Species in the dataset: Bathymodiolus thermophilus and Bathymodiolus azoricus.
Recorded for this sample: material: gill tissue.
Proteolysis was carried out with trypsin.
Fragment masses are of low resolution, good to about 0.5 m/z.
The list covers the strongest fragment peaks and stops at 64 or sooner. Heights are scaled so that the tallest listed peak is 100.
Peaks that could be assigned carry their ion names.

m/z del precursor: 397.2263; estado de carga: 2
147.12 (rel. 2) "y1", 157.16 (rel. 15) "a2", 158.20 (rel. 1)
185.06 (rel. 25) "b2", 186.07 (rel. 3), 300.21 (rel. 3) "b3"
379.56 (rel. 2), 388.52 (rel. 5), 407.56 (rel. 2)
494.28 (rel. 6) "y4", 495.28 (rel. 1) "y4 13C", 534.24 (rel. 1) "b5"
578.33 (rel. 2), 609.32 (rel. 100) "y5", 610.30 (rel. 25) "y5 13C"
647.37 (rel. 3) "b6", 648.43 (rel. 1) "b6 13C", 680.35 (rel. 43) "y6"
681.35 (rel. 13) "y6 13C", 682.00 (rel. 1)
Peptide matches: {"IADSFIK": "99%"}
Modifications: none
Formula: C37H60N8O11
Precursor mass error: -0.1 ppm
Explained intensity: 94%
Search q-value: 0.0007
Observed mass: 792.438 Da
Order not shown by the fragments: S4-F5